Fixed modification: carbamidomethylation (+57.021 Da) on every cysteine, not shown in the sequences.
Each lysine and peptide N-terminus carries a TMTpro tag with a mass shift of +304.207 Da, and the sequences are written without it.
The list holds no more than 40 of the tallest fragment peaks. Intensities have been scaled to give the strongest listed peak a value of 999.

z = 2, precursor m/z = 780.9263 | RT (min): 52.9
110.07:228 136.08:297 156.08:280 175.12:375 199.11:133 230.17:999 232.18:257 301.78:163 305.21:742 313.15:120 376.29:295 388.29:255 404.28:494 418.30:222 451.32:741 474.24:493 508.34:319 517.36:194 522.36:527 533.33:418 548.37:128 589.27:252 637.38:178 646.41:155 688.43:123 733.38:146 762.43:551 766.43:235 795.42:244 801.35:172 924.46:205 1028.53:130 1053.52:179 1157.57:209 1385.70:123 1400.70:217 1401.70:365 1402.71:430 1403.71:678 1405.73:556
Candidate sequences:
  VEFDEEGK - 99%
Error: +3.3 ppm; Intensity explained: 32%; Neutral mass: 1559.838 Da
Marked peaks: 305.21 [whole tag], 376.29 [a1], 404.28 [b1], 451.32 [y1], 508.34 [y2], 533.33 [b2], 637.38 [y3], 766.43 [y4], 795.42 [b4], 924.46 [b5], 1157.57 [y7]

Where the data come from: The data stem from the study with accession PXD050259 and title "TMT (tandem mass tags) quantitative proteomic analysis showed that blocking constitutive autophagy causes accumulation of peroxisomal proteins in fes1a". In terms of species, the sample is from Arabidopsis thaliana. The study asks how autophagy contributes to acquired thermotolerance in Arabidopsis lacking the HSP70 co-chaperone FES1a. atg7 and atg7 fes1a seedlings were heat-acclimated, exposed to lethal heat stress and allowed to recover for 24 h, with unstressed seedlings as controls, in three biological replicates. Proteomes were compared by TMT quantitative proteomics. Conditions of this sample: material: seedlings; medium: MS solid medium. Digested with trypsin. Instrument = Q Exactive HF; fragmentation = HCD.